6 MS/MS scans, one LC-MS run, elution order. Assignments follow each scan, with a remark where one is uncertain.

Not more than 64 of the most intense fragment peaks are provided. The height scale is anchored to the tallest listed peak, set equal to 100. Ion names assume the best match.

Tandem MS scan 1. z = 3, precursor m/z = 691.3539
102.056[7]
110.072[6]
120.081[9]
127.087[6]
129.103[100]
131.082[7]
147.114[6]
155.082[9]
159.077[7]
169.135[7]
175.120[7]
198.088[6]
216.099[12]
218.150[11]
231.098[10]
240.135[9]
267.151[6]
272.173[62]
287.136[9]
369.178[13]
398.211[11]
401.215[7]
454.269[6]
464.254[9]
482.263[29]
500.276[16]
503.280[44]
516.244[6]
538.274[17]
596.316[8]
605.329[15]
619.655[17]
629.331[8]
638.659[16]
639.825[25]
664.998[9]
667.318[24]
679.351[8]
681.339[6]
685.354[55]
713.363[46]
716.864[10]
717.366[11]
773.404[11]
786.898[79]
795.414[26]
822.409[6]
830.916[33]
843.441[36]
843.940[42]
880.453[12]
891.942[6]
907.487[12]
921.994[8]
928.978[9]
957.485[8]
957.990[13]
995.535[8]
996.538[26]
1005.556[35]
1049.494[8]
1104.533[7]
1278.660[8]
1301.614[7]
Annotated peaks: nothing assigned
Sequences that fit: not identified
Observed mass: 2071.040 Da

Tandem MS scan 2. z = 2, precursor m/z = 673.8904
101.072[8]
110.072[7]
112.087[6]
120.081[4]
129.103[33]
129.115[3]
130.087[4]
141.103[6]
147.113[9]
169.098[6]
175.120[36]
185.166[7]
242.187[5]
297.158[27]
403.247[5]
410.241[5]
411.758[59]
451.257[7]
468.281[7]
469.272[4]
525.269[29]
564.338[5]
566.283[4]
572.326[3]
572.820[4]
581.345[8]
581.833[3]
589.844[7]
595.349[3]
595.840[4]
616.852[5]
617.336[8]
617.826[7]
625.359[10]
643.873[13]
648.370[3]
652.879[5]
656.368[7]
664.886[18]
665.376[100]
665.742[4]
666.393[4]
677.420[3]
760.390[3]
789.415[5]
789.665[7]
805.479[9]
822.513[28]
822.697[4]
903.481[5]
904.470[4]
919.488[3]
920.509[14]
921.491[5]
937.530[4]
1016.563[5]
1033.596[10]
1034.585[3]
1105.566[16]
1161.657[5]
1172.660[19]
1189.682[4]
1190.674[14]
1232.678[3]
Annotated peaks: 101.072 = imm. Q, 110.072 = imm. H, 112.087 = imm. R-17, 129.115 = imm. R, 141.103 = a(2), 169.098 = b(2), 175.120 = y(1), 297.158 = b(3), 403.247 = y(6)-17^2, 410.241 = b(4), 411.758 = y(6)^2, 451.257 = y(3)-17, 468.281 = y(3), 469.272 = y(7)^2, 525.269 = b(5), 564.338 = y(4)-17, 589.844 = y(9)^2, 616.852 = y(10)-17^2, 625.359 = y(10)^2, 664.886 = parent-18^2, 665.376 = parent-17^2, 677.420 = y(5)-17, 805.479 = y(6)-17, 822.513 = y(6), 920.509 = y(7)-17, 937.530 = y(7), 1016.563 = b(9), 1033.596 = y(8)-17, 1161.657 = y(9)-17, 1172.660 = b(10)
Sequences that fit:
1) PAQLDQLLHRR (confidence 99%)
Modifications: none; Chemical formula: C58H99N21O16; Theoretical neutral mass: 1345.7579 Da; Explained intensity: 68%; Cleavages seen: 8 of 10; Observed mass: 1345.766 Da; Termini: one end was not made by the enzyme; Stretches of unproven order: Q6-L8

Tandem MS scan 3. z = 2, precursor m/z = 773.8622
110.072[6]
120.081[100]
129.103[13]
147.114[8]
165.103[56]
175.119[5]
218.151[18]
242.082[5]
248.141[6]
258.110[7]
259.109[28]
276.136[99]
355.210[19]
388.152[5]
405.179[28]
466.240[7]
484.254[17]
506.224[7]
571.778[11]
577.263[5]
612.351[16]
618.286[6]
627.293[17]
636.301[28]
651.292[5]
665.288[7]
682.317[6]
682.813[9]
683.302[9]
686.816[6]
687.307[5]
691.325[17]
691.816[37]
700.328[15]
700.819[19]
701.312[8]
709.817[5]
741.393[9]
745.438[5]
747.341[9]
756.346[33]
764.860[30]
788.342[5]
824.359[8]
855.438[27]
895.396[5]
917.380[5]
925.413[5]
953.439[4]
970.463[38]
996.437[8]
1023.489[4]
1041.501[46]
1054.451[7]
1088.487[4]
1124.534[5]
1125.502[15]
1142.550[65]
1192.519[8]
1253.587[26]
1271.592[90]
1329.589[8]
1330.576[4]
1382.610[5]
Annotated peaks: 110.072 = imm. H, 120.081 = imm. F, 129.103 = y(1)-18, 147.114 = y(1), 218.151 = y(2), 248.141 = a(2), 258.110 = int(QE), 259.109 = b(2)-17, 276.136 = b(2), 355.210 = y(3), 388.152 = b(3)-17, 405.179 = b(3), 466.240 = y(4)-18, 484.254 = y(4), 506.224 = b(4), 571.778 = y(10)^2, 577.263 = b(5), 612.351 = y(5), 627.293 = y(11)-18^2, 636.301 = y(11)^2, 665.288 = b(11)^2, 691.325 = y(12)-18^2, 691.816 = y(12)-17^2, 700.328 = y(12)^2, 741.393 = y(6), 764.860 = parent-18^2, 855.438 = y(7), 953.439 = y(8)-17, 970.463 = y(8), 1023.489 = y(9)-18, 1041.501 = y(9), 1124.534 = y(10)-18, 1142.550 = y(10), 1192.519 = b(10), 1253.587 = y(11)-18, 1271.592 = y(11), 1382.610 = b(12)-18
Sequences that fit:
1) FQETADNEKEHAK (confidence 99%)
Modifications: none; Chemical formula: C65H99N19O25; Theoretical neutral mass: 1545.7059 Da; Explained intensity: 77%; Cleavages seen: 12 of 12; Observed mass: 1545.710 Da; Termini: one end was not made by the enzyme; Stretches of unproven order: none

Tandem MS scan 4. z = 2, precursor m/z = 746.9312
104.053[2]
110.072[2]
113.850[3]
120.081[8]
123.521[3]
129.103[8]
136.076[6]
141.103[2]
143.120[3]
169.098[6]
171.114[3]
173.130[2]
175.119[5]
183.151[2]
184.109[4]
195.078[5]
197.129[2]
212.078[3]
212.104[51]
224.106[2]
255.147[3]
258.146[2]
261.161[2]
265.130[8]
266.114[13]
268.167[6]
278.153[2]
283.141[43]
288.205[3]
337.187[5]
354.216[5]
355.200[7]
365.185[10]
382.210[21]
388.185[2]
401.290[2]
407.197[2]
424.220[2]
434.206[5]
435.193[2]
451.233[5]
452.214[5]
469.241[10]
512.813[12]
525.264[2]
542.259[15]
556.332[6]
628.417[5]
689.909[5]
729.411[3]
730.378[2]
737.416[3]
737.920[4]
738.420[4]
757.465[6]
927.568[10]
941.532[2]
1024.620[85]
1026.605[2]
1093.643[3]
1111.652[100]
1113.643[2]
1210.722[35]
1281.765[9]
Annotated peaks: nothing assigned
Sequences that fit: no confident match
Observed mass: 1491.848 Da

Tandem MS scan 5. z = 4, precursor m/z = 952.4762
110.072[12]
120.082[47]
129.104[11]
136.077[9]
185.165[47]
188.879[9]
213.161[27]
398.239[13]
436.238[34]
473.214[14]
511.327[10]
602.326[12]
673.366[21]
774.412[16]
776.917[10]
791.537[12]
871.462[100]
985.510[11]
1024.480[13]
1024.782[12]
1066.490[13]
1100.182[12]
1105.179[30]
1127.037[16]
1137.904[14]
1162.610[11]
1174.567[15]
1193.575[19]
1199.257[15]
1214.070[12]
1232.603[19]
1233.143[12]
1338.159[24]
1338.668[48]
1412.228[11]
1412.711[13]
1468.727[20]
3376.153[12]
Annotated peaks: 110.072 = imm. H, 120.082 = imm. F, 136.077 = imm. Y, 185.165 = a(2), 213.161 = b(2), 398.239 = b(4), 436.238 = y(8)^2, 473.214 = int(PNFN), 511.327 = b(5), 602.326 = y(5), 673.366 = y(6), 774.412 = y(7), 871.462 = y(8), 985.510 = y(9), 1066.490 = y(28)^3, 1232.603 = b(22)^2, 1338.159 = b(24)^2, 1338.668 = b(24)^2 iso1, 1468.727 = b(26)^2
Sequences that fit:
1) LVGQIVGELDHSYLNDLHPFSEPNFNPTAENLAR (confidence 90%)
Modifications: none; Chemical formula: C170H256N46O54; Theoretical neutral mass: 3805.8700 Da; Explained intensity: 66%; Cleavages seen: 11 of 33; Observed mass: 3805.876 Da; Termini: one end was not made by the enzyme; Stretches of unproven order: L1-V2, G3-Q4, G7-E22, P23-N24, E30-R34

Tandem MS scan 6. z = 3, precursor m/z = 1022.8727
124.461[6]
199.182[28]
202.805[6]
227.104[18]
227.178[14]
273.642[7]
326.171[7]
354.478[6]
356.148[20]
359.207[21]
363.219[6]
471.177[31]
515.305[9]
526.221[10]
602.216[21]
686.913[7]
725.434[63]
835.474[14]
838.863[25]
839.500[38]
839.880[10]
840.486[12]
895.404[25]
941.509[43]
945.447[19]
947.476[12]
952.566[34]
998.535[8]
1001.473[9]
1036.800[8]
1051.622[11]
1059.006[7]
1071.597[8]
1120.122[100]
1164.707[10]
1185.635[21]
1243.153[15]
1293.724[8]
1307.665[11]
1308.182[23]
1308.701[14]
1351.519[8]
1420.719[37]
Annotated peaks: 199.182 = a(2), 227.104 = int(PE), 227.178 = b(2), 326.171 = int(LPD), 356.148 = int(PEE), 359.207 = y(3), 363.219 = y(7)^2, 471.177 = int(PEED), 515.305 = y(5), 602.216 = int(PEEDM), 725.434 = y(7), 835.474 = y(16)^2, 941.509 = y(18)^2, 947.476 = y(26)^3, 952.566 = y(9), 1051.622 = y(10), 1071.597 = y(20)^2, 1120.122 = y(21)^2, 1164.707 = y(11), 1185.635 = y(22)^2, 1243.153 = y(23)^2, 1307.665 = y(24)^2, 1420.719 = y(26)^2
Sequences that fit:
1) ILPEEDMPFLPDGTPVEIVLNPLGVPSR + a sodium ion in place of a proton (+21.982 Da) (site open) (confidence 40%)
2) another sequence or form (confidence 60%)
Observed mass: 3065.596 Da

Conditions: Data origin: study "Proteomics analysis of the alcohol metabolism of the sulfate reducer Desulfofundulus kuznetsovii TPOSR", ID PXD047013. Organism of origin: Desulfofundulus sp. TPOSR. Conditions of this sample: strain: TPOSR (DSM 110707); genome: GCF_011393055.1; material: cells; treatment: lactate (20 mM) as electron donor; time: mid-exponential phase. Proteolysis was carried out with trypsin. Instrument and fragmentation method: Orbitrap Exploris 480, HCD.